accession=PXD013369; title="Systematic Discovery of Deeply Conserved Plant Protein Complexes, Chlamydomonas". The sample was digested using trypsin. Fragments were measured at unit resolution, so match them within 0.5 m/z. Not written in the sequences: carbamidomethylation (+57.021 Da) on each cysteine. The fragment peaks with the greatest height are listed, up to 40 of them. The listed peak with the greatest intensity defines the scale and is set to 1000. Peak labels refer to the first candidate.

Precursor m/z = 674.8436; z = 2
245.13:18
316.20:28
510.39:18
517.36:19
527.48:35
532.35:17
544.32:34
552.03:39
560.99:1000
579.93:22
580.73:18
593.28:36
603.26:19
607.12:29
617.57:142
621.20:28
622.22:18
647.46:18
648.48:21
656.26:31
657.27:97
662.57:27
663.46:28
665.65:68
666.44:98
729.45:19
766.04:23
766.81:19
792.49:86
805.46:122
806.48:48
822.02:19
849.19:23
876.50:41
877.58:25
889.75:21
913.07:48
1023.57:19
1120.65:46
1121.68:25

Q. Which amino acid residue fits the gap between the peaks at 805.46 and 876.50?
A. Subtraction gives 71.04, which matches the residue mass of alanine (A) (71.04).

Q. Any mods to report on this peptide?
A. None to report.

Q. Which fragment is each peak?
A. y7 805.46; y8 876.50; y10 1120.65; y10++ 560.99; y11++ 617.57; y7 isotope 806.48; y8 isotope 877.58; y10 isotope 1121.68

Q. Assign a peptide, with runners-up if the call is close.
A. DIPFAPFNKGDK, 99%

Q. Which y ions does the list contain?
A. y7, y8, y10 and y11.

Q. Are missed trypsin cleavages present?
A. After K9; 1 in total.

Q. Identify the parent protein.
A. Eukaryotic translation initiation factor 3 subunit 7 (CHLRE_05g242300v5, A0A2K3DSI2), residues 28 to 39.

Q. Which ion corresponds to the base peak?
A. Peak at m/z 560.99, assigned y10++: the last 10 residues (PFAPFNKGDK), charge 2+.